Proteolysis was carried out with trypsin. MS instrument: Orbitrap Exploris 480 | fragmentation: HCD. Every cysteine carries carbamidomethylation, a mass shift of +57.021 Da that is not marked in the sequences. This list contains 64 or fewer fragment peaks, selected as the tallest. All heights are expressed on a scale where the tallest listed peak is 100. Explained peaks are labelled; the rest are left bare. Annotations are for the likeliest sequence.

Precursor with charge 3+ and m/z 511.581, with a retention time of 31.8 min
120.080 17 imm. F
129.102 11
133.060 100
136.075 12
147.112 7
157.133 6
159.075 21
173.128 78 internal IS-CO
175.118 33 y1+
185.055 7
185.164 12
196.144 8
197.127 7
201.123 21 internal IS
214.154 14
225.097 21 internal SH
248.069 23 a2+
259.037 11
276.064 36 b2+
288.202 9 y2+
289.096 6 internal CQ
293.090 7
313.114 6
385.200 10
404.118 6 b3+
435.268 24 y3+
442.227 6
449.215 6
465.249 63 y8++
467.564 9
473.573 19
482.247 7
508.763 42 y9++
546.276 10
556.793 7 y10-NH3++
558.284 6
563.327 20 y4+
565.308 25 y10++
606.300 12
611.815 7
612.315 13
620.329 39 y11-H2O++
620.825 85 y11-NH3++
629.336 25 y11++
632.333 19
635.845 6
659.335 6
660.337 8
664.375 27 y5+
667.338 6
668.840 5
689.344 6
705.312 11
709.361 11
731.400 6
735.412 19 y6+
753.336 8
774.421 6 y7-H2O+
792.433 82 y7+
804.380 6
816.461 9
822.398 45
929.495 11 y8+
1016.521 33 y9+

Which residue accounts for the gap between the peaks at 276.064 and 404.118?
Observed difference: 128.054. Matching residue: glutamine (Q). Residue mass: 128.059.

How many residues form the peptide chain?
It has 13 residues.

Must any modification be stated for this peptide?
No, nothing to report.

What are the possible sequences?
1. DCQISHGATQFLR | 0.99

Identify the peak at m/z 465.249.
m/z 465.249: y8++, the last 8 residues (HGATQFLR), charge 2+.

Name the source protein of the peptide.
DNA-directed RNA polymerase II subunit RPB2 (rpb-2, Q10578), residues 1098 to 1110.

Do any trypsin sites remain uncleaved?
No missed cleavages.